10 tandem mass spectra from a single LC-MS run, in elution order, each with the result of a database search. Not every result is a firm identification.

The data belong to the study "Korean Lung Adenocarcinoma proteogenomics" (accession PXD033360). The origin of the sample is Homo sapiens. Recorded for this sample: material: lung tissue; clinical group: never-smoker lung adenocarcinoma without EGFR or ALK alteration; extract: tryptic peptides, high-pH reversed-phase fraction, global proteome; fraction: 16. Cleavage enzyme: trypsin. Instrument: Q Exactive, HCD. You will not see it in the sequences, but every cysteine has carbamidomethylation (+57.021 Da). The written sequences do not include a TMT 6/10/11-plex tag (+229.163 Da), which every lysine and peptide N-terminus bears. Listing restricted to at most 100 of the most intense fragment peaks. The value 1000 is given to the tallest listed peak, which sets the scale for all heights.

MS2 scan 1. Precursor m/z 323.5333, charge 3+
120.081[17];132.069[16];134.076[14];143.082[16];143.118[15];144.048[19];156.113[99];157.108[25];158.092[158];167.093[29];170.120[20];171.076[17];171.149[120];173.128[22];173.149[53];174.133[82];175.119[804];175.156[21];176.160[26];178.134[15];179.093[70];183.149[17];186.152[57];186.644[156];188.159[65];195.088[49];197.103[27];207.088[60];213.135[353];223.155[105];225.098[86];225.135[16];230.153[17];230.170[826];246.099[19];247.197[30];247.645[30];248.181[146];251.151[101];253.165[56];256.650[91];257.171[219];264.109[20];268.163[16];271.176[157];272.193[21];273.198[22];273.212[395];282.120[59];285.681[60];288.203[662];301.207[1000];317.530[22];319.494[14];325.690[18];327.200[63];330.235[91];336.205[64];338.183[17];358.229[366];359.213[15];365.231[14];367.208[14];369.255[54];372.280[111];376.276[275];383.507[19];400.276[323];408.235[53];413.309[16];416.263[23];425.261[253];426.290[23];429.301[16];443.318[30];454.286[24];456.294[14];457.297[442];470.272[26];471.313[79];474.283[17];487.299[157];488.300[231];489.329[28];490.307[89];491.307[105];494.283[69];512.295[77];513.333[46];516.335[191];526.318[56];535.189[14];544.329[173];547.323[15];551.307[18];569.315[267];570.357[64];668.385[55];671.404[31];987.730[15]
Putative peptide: AVGSHIR - 99%
Bond coverage: 6 of 6
Peak assignments: 175.119 y1 | 288.203 y2 | 425.261 y3 | 213.135 y3^2 | 512.295 y4 | 256.650 y4^2 | 569.315 y5 | 668.385 y6 | 301.207 b1 | 400.276 b2 | 457.297 b3 | 544.329 b4 | 157.108 y1-H2O | 158.092 y1-NH3 | 271.176 y2-NH3 | 408.235 y3-NH3 | 494.283 y4-H2O | 247.645 y4-H2O^2 | 551.307 y5-H2O | 325.690 y6-H2O^2 | 526.318 b4-H2O | 273.212 a1 | 372.280 a2 | 429.301 a3 | 516.335 a4 | 317.530 parent-H2O^3 | 197.103 int SH-CO | 207.088 int SH-H2O | 223.155 int HI-CO | 225.098 int SH | 251.151 int HI | 264.109 int GSH-H2O | 282.120 int GSH | 338.183 int SHI | 230.170 whole tag

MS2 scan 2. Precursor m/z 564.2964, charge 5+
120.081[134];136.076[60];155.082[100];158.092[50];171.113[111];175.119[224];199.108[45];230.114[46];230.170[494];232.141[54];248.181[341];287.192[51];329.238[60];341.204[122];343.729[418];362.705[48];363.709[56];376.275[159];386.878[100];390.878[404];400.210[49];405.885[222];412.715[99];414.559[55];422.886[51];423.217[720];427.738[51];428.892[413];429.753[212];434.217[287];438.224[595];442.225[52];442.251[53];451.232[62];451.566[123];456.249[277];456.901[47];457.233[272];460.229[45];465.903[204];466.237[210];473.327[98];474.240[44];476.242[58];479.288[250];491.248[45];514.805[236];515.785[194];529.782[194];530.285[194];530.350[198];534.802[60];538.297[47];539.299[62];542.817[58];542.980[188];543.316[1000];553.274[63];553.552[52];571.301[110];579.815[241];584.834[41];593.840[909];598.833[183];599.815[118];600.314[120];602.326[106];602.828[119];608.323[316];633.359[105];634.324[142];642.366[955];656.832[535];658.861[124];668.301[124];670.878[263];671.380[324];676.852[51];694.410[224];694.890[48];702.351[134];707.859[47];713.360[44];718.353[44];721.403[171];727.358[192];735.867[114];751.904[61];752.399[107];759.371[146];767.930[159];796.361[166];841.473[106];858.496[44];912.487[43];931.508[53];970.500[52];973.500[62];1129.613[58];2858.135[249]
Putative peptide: GPRGEQGFM[Oxidation]GNTGPTGAVGDRGPK - 99%
Bond coverage: 18 of 23
Peak assignments: 376.275 y1 | 473.327 y2 | 530.350 y3 | 343.729 y4^2 | 858.496 y6 | 429.753 y6^2 | 479.288 y7^2 | 514.805 y8^2 | 543.316 y9^2 | 593.840 y10^2 | 642.366 y11^2 | 670.878 y12^2 | 721.403 y13^2 | 538.297 y15^3 | 287.192 b1 | 363.709 b5^2 | 427.738 b6^2 | 456.249 b7^2 | 529.782 b8^2 | 841.473 y6-NH3 | 534.802 y9-NH3^2 | 584.834 y10-H2O^2 | 633.359 y11-H2O^2 | 230.114 int TGA | 120.081 Imm-F | 230.170 whole tag | 530.285 b8^2 isotope | 671.380 y12^2 isotope

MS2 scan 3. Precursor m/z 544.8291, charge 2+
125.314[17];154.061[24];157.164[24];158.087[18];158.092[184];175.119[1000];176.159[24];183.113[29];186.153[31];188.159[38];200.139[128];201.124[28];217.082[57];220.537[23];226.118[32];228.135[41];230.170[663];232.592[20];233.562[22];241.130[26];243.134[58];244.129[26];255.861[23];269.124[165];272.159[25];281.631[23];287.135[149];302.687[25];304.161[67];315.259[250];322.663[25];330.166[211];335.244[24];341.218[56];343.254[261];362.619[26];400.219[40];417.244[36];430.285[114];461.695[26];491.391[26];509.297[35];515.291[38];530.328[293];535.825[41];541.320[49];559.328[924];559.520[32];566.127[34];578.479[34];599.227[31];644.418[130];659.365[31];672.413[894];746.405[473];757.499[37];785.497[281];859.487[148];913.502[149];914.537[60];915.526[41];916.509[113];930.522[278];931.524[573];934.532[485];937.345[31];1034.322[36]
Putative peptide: ISELIER - 60%; ISELLER - 20%; LSEIIER - 20%
Mass alone cannot separate the I and L versions.
Peak assignments under the best match: 175.119 y1 | 304.161 y2 | 417.244 y3 | 530.328 y4 | 659.365 y5 | 746.405 y6 | 343.254 b1 | 430.285 b2 | 559.328 b3 | 672.413 b4 | 785.497 b5 | 914.537 b6 | 158.092 y1-NH3 | 287.135 y2-NH3 | 400.219 y3-NH3 | 541.320 b3-H2O | 315.259 a1 | 644.418 a4 | 757.499 a5 | 535.825 parent-H2O^2 | 217.082 int SE | 243.134 int EL | 330.166 int SEL | 230.170 whole tag

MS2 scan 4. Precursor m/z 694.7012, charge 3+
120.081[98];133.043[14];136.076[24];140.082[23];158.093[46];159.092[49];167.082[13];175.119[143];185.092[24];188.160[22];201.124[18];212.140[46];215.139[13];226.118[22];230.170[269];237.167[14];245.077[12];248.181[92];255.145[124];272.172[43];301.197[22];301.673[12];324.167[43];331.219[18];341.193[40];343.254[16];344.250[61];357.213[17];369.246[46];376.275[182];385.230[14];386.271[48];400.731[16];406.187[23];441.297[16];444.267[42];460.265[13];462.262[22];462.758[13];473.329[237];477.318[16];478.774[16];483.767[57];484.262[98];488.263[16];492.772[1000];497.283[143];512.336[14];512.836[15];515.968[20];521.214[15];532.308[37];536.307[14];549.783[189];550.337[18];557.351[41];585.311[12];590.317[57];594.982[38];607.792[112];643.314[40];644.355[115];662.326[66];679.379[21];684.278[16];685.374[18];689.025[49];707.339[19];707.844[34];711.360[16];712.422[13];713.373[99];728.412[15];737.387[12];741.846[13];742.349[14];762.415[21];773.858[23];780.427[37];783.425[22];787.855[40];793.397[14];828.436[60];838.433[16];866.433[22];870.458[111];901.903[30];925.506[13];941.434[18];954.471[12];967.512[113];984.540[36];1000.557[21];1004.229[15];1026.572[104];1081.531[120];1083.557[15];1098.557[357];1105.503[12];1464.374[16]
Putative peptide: RYFTWDPSRFPQPR - 99%
Bond coverage: 7 of 13
Peak assignments: 175.119 y1 | 272.172 y2 | 497.283 y4 | 644.355 y5 | 400.731 y6^2 | 984.540 y8 | 492.772 y8^2 | 386.271 b1 | 1098.557 b6 | 549.783 b6^2 | 158.093 y1-NH3 | 255.145 y2-NH3 | 783.425 y6-NH3 | 870.458 y7-NH3 | 967.512 y8-NH3 | 483.767 y8-H2O^2 | 484.262 y8-NH3^2 | 532.308 b2-NH3 | 679.379 b3-NH3 | 780.427 b4-NH3 | 1081.531 b6-NH3 | 711.360 b9-NH3^2 | 689.025 parent-NH3^3 | 167.082 int PS-H2O | 185.092 int PS | 226.118 int PQ | 341.193 int PSR | 488.263 int PSRF | 585.311 int PSRFP | 713.373 int PSRFPQ | 120.081 Imm-F | 136.076 Imm-Y | 159.092 Imm-W | 230.170 whole tag

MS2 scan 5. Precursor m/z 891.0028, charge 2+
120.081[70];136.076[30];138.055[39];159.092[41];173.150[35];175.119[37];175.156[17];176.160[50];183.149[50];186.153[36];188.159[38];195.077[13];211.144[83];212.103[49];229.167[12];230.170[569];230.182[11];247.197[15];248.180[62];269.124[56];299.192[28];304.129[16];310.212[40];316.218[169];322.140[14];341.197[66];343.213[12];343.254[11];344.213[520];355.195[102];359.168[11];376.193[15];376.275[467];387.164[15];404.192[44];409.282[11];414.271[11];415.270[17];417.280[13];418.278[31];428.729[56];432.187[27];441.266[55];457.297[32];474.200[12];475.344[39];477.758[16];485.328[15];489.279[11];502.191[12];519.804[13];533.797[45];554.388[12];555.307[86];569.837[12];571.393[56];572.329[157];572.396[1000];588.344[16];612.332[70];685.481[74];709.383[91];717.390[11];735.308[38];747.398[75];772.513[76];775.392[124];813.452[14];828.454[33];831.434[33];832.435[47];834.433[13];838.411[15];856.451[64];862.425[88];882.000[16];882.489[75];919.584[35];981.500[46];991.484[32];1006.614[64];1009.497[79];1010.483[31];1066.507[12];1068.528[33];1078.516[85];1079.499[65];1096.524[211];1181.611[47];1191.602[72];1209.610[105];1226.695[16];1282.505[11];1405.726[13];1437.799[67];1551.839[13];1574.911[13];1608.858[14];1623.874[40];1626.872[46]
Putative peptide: NPNGYSFSIPVK - 99%
Bond coverage: 11 of 11
Peak assignments: 376.275 y1 | 475.344 y2 | 572.396 y3 | 685.481 y4 | 772.513 y5 | 919.584 y6 | 1006.614 y7 | 1226.695 y9 | 1437.799 y11 | 344.213 b1 | 441.266 b2 | 555.307 b3 | 612.332 b4 | 775.392 b5 | 862.425 b6 | 1009.497 b7 | 1096.524 b8 | 1209.610 b9 | 1405.726 b11 | 554.388 y3-H2O | 991.484 b7-H2O | 1078.516 b8-H2O | 1079.499 b8-NH3 | 1191.602 b9-H2O | 316.218 a1 | 747.398 a5 | 834.433 a6 | 981.500 a7 | 1068.528 a8 | 1181.611 a9 | 882.000 parent-H2O^2 | 882.489 parent-NH3^2 | 183.149 int IP-CO | 211.144 int IP | 212.103 int PN | 269.124 int PNG | 304.129 int SFS-H2O | 310.212 int IPV | 322.140 int SFS | 432.187 int PNGY | 120.081 Imm-F | 136.076 Imm-Y | 230.170 whole tag

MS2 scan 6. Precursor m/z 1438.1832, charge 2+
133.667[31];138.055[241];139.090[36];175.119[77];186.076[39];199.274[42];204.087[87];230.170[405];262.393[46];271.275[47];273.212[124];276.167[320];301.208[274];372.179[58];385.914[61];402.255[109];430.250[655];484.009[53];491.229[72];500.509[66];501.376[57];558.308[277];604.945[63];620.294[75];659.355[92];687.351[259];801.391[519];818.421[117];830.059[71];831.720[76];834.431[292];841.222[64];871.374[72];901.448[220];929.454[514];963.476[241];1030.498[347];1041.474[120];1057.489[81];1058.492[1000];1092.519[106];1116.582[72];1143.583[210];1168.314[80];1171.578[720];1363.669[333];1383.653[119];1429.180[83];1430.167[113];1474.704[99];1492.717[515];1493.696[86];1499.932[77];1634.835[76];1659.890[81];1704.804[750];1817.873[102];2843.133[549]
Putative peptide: AEQENQELPDEGTLEETLTNETR - 99%
Bond coverage: 16 of 22
Peak assignments: 175.119 y1 | 276.167 y2 | 620.294 y5 | 834.431 y7 | 963.476 y8 | 1092.519 y9 | 1363.669 y12 | 1492.717 y13 | 1704.804 y15 | 1817.873 y16 | 301.208 b1 | 430.250 b2 | 558.308 b3 | 687.351 b4 | 801.391 b5 | 929.454 b6 | 1058.492 b7 | 1171.578 b8 | 1383.653 b10 | 1474.704 y13-H2O | 1041.474 b7-NH3 | 273.212 a1 | 402.255 a2 | 659.355 a4 | 1030.498 a7 | 1143.583 a8 | 1429.180 parent-H2O^2 | 372.179 int LEE | 230.170 whole tag

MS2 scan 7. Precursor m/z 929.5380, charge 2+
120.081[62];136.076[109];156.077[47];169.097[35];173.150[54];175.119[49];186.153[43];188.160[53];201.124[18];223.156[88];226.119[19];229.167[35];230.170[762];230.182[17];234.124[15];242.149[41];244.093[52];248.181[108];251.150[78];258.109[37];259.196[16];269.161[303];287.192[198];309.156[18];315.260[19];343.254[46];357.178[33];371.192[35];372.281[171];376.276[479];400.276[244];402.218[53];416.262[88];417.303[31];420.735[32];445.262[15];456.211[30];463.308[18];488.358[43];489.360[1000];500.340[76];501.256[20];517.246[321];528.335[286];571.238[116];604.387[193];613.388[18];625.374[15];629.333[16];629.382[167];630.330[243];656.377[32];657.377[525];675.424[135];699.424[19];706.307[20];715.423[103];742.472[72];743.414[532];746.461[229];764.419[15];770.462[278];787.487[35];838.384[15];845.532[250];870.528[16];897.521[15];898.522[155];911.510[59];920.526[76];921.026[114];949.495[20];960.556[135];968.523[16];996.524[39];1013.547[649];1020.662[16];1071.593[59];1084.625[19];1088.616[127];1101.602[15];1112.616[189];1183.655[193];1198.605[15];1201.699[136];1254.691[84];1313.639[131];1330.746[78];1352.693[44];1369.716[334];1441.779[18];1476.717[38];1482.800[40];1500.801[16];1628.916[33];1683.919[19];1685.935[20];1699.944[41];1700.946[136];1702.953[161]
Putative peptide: GLQELQDVAADLK - 99%
Bond coverage: 12 of 12
Peak assignments: 376.276 y1 | 489.360 y2 | 604.387 y3 | 675.424 y4 | 746.461 y5 | 845.532 y6 | 960.556 y7 | 1088.616 y8 | 1201.699 y9 | 1330.746 y10 | 287.192 b1 | 400.276 b2 | 528.335 b3 | 657.377 b4 | 770.462 b5 | 898.522 b6 | 1013.547 b7 | 1112.616 b8 | 1183.655 b9 | 1254.691 b10 | 1369.716 b11 | 1482.800 b12 | 1071.593 y8-NH3 | 1441.779 y11-NH3 | 996.524 b7-NH3 | 1352.693 b11-NH3 | 259.196 a1 | 372.281 a2 | 500.340 a3 | 629.382 a4 | 742.472 a5 | 870.528 a6 | 1084.625 a8 | 920.526 parent-H2O^2 | 921.026 parent-NH3^2 | 242.149 int LQ | 244.093 int QD | 258.109 int QE | 357.178 int LQD | 371.192 int LQE | 230.170 whole tag

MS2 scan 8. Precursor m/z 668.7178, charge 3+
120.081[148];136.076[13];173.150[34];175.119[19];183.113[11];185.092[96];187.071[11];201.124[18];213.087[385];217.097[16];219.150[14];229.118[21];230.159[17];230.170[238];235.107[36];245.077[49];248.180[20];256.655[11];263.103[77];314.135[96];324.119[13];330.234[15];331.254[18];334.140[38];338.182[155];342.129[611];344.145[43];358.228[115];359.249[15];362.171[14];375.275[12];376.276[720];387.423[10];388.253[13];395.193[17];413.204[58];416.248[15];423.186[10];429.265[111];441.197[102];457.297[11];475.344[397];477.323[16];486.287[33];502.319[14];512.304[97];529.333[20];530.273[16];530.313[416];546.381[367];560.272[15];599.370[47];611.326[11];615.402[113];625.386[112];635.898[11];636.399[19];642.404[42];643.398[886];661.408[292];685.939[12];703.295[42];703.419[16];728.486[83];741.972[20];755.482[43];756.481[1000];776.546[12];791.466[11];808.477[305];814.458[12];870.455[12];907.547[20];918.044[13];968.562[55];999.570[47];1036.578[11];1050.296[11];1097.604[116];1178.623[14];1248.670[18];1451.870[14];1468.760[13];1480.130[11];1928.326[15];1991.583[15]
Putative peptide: QATLIPDEVFDAVK - 99%
Bond coverage: 12 of 13
Peak assignments: 376.276 y1 | 475.344 y2 | 546.381 y3 | 661.408 y4 | 808.477 y5 | 907.547 y6 | 1036.578 y7 | 1248.670 y9 | 358.228 b1 | 429.265 b2 | 530.313 b3 | 643.398 b4 | 756.481 b5 | 968.562 b7 | 1097.604 b8 | 359.249 y1-NH3 | 512.304 b3-H2O | 625.386 b4-H2O | 330.234 a1 | 502.319 a3 | 615.402 a4 | 728.486 a5 | 185.092 int PD-CO | 187.071 int DA | 201.124 int EV-CO | 213.087 int PD | 229.118 int EV | 235.107 int FD-CO | 245.077 int DE | 263.103 int FD | 324.119 int PDE-H2O | 334.140 int FDA | 342.129 int PDE | 344.145 int DEV | 362.171 int VFD | 441.197 int PDEV | 703.295 int PDEVFD | 120.081 Imm-F | 230.170 whole tag

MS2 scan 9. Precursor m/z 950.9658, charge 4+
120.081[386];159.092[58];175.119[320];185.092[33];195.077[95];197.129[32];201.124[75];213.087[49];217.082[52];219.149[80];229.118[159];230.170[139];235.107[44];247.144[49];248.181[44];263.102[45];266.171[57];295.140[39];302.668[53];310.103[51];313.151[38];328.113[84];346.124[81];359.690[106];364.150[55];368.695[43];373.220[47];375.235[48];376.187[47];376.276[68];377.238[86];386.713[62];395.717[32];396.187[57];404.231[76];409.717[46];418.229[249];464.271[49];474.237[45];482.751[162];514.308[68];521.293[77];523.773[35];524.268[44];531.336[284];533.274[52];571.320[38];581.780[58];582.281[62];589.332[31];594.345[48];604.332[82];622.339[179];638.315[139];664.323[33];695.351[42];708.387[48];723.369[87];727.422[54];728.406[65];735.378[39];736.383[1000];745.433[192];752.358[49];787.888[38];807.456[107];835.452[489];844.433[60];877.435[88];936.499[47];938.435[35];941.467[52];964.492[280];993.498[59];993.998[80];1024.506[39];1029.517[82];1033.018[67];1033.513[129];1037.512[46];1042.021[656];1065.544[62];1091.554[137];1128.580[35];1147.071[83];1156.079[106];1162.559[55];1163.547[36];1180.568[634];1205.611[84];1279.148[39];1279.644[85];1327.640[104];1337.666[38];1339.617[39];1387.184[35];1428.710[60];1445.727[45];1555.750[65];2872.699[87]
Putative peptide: FSGTNVETDFVEVPSQM[Oxidation]LENWVWDVDSLRR - 99%
Bond coverage: 18 of 29
Peak assignments: 175.119 y1 | 531.336 y4 | 266.171 y4^2 | 745.433 y6 | 373.220 y6^2 | 523.773 y8^2 | 1445.727 y11 | 723.369 y11^2 | 787.888 y12^2 | 844.433 y13^2 | 377.238 b1 | 464.271 b2 | 521.293 b3 | 622.339 b4 | 736.383 b5 | 835.452 b6 | 964.492 b7 | 1065.544 b8 | 1180.568 b9 | 1327.640 b10 | 1555.750 b12 | 514.308 y4-NH3 | 727.422 y6-H2O | 728.406 y6-NH3 | 1029.517 y8-NH3 | 1128.580 y9-NH3 | 1428.710 y11-NH3 | 604.332 b4-H2O | 1162.559 b9-H2O | 1163.547 b9-NH3 | 594.345 a4 | 708.387 a5 | 807.456 a6 | 936.499 a7 | 185.092 int PS | 197.129 int VP | 201.124 int SL | 217.082 int TD | 219.149 int FV-CO | 229.118 int VE | 235.107 int DF-CO | 247.144 int FV | 263.102 int DF | 295.140 int PSQ-H2O | 313.151 int PSQ | 328.113 int ETD-H2O | 346.124 int ETD | 364.150 int TDF | 376.187 int FVE | 120.081 Imm-F | 159.092 Imm-W | 230.170 whole tag

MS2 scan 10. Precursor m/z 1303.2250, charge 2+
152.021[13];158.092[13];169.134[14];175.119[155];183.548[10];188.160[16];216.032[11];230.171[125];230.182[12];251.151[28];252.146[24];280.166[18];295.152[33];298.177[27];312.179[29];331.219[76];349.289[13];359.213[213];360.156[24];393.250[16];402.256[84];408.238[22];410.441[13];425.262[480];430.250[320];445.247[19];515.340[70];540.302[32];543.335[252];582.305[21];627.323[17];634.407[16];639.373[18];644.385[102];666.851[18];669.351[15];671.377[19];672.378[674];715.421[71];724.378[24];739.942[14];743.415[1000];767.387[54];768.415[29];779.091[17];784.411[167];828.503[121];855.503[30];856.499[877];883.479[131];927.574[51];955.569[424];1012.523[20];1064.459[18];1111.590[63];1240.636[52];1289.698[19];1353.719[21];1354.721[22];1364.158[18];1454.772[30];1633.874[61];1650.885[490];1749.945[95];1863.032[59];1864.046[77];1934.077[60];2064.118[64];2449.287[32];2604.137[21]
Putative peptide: EALEALVPVTIEVEVPFDLHR - 99%
Bond coverage: 17 of 20
Peak assignments: 175.119 y1 | 312.179 y2 | 425.262 y3 | 784.411 y6 | 883.479 y7 | 1012.523 y8 | 1111.590 y9 | 1240.636 y10 | 1353.719 y11 | 1454.772 y12 | 1650.885 y14 | 1749.945 y15 | 1863.032 y16 | 1934.077 y17 | 359.213 b1 | 430.250 b2 | 543.335 b3 | 672.378 b4 | 743.415 b5 | 856.499 b6 | 955.569 b7 | 158.092 y1-NH3 | 295.152 y2-NH3 | 408.238 y3-NH3 | 669.351 y5-H2O | 767.387 y6-NH3 | 768.415 y13-H2O^2 | 1633.874 y14-NH3 | 331.219 a1 | 402.256 a2 | 515.340 a3 | 644.385 a4 | 715.421 a5 | 828.503 a6 | 927.574 a7 | 251.151 int LH | 280.166 int PVT-H2O | 298.177 int PVT | 360.156 int PFD | 540.302 int PVTIE | 639.373 int PVTIEV | 230.171 whole tag | 1354.721 y11 isotope | 1864.046 y16 isotope